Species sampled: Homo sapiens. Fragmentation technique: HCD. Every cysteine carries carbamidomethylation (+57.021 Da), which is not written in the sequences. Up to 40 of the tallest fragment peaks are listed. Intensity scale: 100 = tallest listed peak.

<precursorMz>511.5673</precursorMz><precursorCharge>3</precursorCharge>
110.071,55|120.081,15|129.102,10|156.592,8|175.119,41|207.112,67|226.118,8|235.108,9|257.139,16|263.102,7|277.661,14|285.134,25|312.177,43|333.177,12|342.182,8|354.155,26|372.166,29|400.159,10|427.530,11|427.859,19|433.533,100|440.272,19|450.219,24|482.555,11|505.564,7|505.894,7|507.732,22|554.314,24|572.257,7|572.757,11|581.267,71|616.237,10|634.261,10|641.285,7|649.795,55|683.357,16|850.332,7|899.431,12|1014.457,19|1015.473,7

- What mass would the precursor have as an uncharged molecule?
  1531.680 Da. Working: subtract the proton mass 1.00728 from the m/z, then multiply by 3.

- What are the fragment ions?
  175.119,y1
312.177,y2
156.592,y2(2+)
440.272,y3
554.314,y4
277.661,y4(2+)
683.357,y5
342.182,y5(2+)
899.431,y7
450.219,y7(2+)
1014.457,y8
507.732,y8(2+)
581.267,y9(2+)
649.795,y10(2+)
433.533,y10(3+)
482.555,y11(3+)
235.108,b2
372.166,b3
634.261,b5
850.332,b7
333.177,y5-H2O(2+)
572.257,y9-H2O(2+)
572.757,y9-NH3(2+)
641.285,y10-NH3(2+)
354.155,b3-H2O
207.112,a2
505.564,p-H2O(3+)
505.894,p-NH3(3+)
257.139,int FH-CO
263.102,int FD
285.134,int FH
400.159,int HFD
110.071,imm(H)
120.081,imm(F)

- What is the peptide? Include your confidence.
  SFHFDSEENKHR [99%]